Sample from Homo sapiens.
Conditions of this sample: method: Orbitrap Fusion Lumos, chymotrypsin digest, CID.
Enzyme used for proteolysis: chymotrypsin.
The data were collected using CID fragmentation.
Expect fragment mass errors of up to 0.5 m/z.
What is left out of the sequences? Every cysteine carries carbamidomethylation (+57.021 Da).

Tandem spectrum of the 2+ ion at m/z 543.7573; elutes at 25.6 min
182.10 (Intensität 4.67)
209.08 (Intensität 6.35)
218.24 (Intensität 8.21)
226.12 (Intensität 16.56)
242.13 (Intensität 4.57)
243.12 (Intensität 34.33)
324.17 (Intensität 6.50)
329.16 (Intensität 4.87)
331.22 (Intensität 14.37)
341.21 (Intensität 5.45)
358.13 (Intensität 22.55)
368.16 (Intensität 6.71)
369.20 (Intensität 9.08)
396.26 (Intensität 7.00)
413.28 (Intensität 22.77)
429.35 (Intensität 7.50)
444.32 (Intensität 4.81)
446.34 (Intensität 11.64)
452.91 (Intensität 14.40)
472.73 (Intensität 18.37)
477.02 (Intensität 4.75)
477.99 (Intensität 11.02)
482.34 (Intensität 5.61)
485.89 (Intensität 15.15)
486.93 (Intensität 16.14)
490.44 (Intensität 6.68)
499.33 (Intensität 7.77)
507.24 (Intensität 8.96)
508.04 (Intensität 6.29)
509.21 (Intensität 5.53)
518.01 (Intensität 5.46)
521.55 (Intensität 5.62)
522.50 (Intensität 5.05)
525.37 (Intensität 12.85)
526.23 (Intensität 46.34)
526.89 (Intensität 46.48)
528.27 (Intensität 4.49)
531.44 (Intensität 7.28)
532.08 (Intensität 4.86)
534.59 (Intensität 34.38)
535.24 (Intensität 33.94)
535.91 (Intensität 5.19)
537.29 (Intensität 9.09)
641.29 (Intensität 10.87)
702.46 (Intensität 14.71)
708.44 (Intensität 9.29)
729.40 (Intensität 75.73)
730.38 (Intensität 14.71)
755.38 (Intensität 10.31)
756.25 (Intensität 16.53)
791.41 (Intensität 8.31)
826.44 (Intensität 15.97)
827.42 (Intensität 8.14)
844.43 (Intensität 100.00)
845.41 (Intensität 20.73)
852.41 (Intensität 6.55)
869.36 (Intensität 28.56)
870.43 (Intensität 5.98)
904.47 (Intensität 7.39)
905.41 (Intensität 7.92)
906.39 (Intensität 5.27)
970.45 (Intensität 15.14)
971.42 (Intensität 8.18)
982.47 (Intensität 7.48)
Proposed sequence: NQDPADDLKA
Assignment confidence: confident
Molecular formula: C44H71N13O19
Calculated mass: 1085.4989 Da
Precursor mass error: +1.0 ppm
Bond coverage: 7 of 9
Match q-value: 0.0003
Observed mass: 1085.500 Da
Peptide ends: one end was not made by the enzyme
Matched peaks:
218.24  y2
226.12  b2-NH3
243.12  b2
331.22  y3
341.21  b3-NH3
358.13  b3
446.34  y4
486.93  y9 2+
526.23  b5
534.59  parent-H2O 2+
641.29  b6
729.40  y7
730.38  y7 iso1
756.25  b7
826.44  y8-H2O
844.43  y8
845.41  y8 iso1
852.41  b8-NH3
869.36  b8
870.43  b8 iso1